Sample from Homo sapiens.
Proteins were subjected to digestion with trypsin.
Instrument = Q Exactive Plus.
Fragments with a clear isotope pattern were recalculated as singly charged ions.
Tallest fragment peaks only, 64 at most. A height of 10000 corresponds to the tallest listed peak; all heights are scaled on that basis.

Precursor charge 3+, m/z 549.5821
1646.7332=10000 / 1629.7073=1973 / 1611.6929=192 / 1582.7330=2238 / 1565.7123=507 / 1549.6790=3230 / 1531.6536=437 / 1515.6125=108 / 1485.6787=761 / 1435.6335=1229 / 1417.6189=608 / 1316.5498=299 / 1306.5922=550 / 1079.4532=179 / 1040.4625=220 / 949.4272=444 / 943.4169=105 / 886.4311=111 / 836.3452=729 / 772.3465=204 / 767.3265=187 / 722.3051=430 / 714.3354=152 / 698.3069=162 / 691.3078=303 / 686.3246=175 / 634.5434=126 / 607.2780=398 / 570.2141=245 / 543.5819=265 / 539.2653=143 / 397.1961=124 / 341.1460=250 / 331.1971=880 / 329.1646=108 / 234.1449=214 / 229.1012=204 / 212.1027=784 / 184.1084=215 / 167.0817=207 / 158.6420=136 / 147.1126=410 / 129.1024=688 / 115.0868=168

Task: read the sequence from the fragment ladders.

Precursor (3+) at m/z 549.5821: neutral mass 1645.724 Da.

The y series goes from the C-terminus, and its starting value is water plus a proton (19.018):
y1 147.1126: +128.0948 = K
y2 234.1449: +87.0323 = S
y3 331.1971: +97.0522 = P
y5 607.2780: +276.0809 = a gap that fits E + M(+15.99) (order open)
y6 722.3051: +115.0271 = D
y7 836.3452: +114.0401 = N
y8 949.4272: +113.0820 = L/I
y? 1306.5922: +357.1650 = an unassigned stretch
y? 1435.6335: +129.0413 = E
y? 1549.6790: +114.0455 = N
Last y ion to whole peptide (MH+): 97.05 = P

The b ladder begins at 1.007 (a proton) and is read from the N-terminus:
b2 212.1027: +211.0954 = a gap that fits N + P (order open)
b3 341.1460: +129.0433 = E
b5 570.2141: +229.0681 = a gap that fits D + N (order open)
b6 698.3069: +128.0928 = K
b? 1040.4625: +342.1556 = an unassigned stretch
b? 1316.5498: +276.0873 = a gap that fits E + M(+15.99) (order open)
MH+ - H2O - last b ion: 312.17 = an unassigned stretch

Result: PNE{229.0681}KLND{276.0873}PSK, incomplete where a mass is shown. Read L as L or I.

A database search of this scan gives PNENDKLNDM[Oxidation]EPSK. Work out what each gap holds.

229.0681 = ND (calculated 229.070)
276.0873 = M[Oxidation]E (calculated 276.078)
Calculated mass 1645.725 Da; observed 1645.724 Da.

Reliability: high, 99%
Annotation: 129.1024 (y1-H2O); 147.1126 (y1); 184.1084 (a2); 212.1027 (b2); 234.1449 (y2); 331.1971 (y3); 341.1460 (b3); 397.1961 (b7-H2O++); 539.2653 (y9++); 543.5819 (prec-H2O+++); 570.2141 (b5); 607.2780 (y5); 698.3069 (b6); 722.3051 (y6); 772.3465 (y7-CH4SO); 836.3452 (y7); 949.4272 (y8); 1040.4625 (b9); 1306.5922 (y11); 1316.5498 (b11); 1417.6189 (y12-H2O); 1435.6335 (y12); 1485.6787 (y13-CH4SO); 1549.6790 (y13); 1646.7332 (prec)